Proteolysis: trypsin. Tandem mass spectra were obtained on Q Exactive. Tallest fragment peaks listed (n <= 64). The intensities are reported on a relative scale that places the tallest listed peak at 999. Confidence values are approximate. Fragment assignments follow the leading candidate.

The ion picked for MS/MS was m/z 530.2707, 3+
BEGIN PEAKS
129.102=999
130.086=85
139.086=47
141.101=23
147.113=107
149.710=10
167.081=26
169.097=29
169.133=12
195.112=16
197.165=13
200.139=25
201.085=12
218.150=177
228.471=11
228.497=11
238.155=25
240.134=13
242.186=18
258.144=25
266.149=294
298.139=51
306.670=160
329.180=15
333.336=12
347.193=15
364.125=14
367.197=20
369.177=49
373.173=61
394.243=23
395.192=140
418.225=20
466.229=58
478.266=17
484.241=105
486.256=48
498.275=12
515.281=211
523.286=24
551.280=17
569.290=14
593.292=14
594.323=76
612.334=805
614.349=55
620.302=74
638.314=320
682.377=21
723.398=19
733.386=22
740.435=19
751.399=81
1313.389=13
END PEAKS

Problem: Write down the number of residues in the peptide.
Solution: Peptide length = 14 residues.

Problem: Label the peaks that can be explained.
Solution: y1-H2O (129.102) | y1-NH3 (130.086) | internal PA-CO (141.101) | y1 (147.113) | b2-H3PO4 (167.081) | internal PA (169.097) | internal PP (195.112) | y2-H2O (200.139) | internal AE (201.085) | y2 (218.150) | internal IK (242.186) | y5 2+ (258.144) | b3-H3PO4 (266.149) | internal PAE (298.139) | y6 2+ (306.670) | y3-H2O (329.180) | y3 (347.193) | b3 (364.125) | internal PAEA (369.177) | internal KED (373.173) | b4-H3PO4 (394.243) | internal PPAE (395.192) | y4 (418.225) | internal PPAEA (466.229) | internal KEDI (486.256) | y5 (515.281) | b5-H3PO4 (523.286) | internal PVKED (569.290) | y6-H2O (594.323) | y6 (612.334) | b6-H3PO4 (638.314) | internal PVKEDI (682.377) | y7-NH3 (723.398) | y7 (740.435) | b7-H3PO4 (751.399)

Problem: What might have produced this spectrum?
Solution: S(+79.97)PVKEDIKPPAEAK
Probability correct: 0.99